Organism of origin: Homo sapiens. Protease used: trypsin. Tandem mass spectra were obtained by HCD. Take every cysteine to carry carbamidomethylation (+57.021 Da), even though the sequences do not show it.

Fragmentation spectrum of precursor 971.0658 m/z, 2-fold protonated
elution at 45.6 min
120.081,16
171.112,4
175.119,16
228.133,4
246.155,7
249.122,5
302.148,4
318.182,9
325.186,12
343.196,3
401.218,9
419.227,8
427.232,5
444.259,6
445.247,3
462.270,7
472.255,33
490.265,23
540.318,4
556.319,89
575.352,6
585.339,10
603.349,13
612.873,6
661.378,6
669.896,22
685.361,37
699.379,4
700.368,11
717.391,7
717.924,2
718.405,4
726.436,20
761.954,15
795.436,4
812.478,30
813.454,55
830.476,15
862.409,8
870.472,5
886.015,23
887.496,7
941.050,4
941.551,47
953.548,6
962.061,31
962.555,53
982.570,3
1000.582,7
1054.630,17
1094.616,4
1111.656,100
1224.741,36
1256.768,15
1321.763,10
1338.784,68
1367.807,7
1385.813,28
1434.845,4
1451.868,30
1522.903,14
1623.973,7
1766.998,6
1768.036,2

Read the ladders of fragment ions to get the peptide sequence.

Precursor m/z 971.0658, charge 2+, neutral mass 1940.117 Da.

In the y series, reading runs from the C-terminus and begins at water plus a proton (19.018):
y1 175.119: +156.101 = R
y2 246.155: +71.036 = A
y(n) 556.319: +310.164 = unidentified residues
y(n) 685.361: +129.042 = E
y(n) 813.454: +128.093 = K
y(n) 941.551: +128.097 = K
y(n) 1054.630: +113.079 = L/I
y(n) 1111.656: +57.026 = G
y(n) 1224.741: +113.085 = L/I
y(n) 1338.784: +114.043 = N
y(n) 1451.868: +113.084 = L/I
y(n) 1522.903: +71.035 = A
Last y ion to whole peptide (MH+): 418.22 = unidentified residues

b ladder, starting at 1.007 for a proton, read from the N-terminus:
b2 171.112: +170.105 = a mass that would fit A + V, or G + L/I
b3 318.182: +147.070 = F
b4 419.227: +101.045 = T
b5 490.265: +71.038 = A
b6 603.349: +113.084 = L/I
b7 717.391: +114.042 = N
b8 830.476: +113.085 = L/I
b9 887.496: +57.020 = G
b10 1000.582: +113.086 = L/I
b12 1256.768: +256.186 = tentatively K + K
b13 1385.813: +129.045 = E
b(n) 1766.998: +381.185 = unidentified residues
From the last b ion to the whole peptide (MH+, less water): 156.12 = R

Partial sequence: {170.105}FTALNLGLKKE{310.164}AR. L stands for leucine or isoleucine, which have the same mass.

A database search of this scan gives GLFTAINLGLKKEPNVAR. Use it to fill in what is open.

GL accounts for the 170.105 gap (calc. 170.106).
PNV accounts for the 310.164 gap (calc. 310.164).
Whole peptide: calculated 1940.121 Da, measured 1940.117.

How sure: 99%
Peak assignments:
1111.66 → y10
556.32 → y5
1338.78 → y12
813.45 → y7
962.56 → precursor-NH3^2
941.55 → y8
685.36 → y6
1224.74 → y11
472.26 → b5-H2O
962.06 → precursor-H2O^2
812.48 → y15^2
1451.87 → y13
1385.81 → b13
886.02 → y16^2
490.27 → b5
669.90 → y12^2
726.44 → y13^2
1054.63 → y9
120.08 → imm(F)
175.12 → y1
761.95 → y14^2
1256.77 → b12
830.48 → b8
1522.90 → y14
603.35 → b6
700.37 → b7-NH3
1321.76 → y12-NH3
585.34 → b6-H2O
318.18 → b3
401.22 → b4-H2O
419.23 → b4
246.16 → y2
462.27 → a5
887.50 → b9
717.39 → b7
1000.58 → b10
1367.81 → b13-H2O
1767.00 → b17
661.38 → y12-NH3^2
575.35 → a6
612.87 → y11^2
870.47 → b9-NH3
249.12 → internal FT
699.38 → b7-H2O
1434.85 → y13-NH3
228.13 → internal IN
171.11 → b2
982.57 → b10-H2O
717.92 → y13-NH3^2